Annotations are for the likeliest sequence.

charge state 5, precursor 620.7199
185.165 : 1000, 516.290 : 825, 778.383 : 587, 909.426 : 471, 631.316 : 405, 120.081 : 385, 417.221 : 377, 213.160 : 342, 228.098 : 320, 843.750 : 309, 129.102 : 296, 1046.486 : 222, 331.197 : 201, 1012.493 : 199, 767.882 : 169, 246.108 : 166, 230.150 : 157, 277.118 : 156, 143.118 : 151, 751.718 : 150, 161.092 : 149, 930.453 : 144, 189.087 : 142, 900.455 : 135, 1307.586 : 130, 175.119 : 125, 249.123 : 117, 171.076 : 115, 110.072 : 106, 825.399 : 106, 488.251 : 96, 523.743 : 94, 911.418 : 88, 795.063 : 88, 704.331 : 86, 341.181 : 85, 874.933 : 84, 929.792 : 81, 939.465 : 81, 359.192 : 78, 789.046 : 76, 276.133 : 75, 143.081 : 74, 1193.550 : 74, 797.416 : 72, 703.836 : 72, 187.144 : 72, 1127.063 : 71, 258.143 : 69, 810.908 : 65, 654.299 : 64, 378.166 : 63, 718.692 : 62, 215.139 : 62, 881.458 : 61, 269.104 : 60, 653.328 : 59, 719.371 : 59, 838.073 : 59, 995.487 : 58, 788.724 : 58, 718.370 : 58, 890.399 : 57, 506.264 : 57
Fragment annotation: imm. H (110.072) | imm. F (120.081) | internal TS-CO (161.092) | internal TS-H2O (171.076) | y1 (175.119) | a2 (185.165) | internal LT-CO (187.144) | internal TS (189.087) | b2 (213.160) | internal LT (215.139) | internal TSG-H2O (228.098) | internal TK (230.150) | internal TSG (246.108) | internal FE-CO (249.123) | internal SGI (258.143) | internal HM (269.104) | internal FQ (276.133) | internal FE (277.118) | internal ETK-H2O (341.181) | internal ETK (359.192) | internal FET (378.166) | y4 (417.221) | internal FETK (506.264) | y5 (516.290) | y9++ (523.743) | y6 (631.316) | y11++ (654.299) | y12++ (703.836) | y12++ isotope (704.331) | y19+++ (751.718) | y13++ (767.882) | y7 (778.383) | y14++ (825.399) | y21+++ (843.750) | y15++ (874.933) | y23+++ (900.455) | y8 (909.426) | y16-NH3++ (930.453) | y17++ (1012.493) | y9 (1046.486) | y19++ (1127.063) | y10 (1193.550) | y11 (1307.586)
Hits:
1. VLTSGIFETKFQVDKVNFHMFDVGGQR - 99%
Molecular formula: C141H215N37O40S
Calculated monoisotopic mass: 3098.5648 Da
Share of listed intensity explained: 82%
Backbone bonds with an ion: 18 of 26
Protein match: Guanine nucleotide-binding protein G(s) subunit alpha isoforms short (GNAS, P63092)
Protein's organism: Homo sapiens
Observed mass: 3098.563 Da
Residues the ladder does not order: V1-L2, T3-S4, G5-I6, F7-E8, T9-K10, F11-Q12, G24-Q26

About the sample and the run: This one is from Homo sapiens. The digestion used trypsin. Note that fragmentation was by HCD.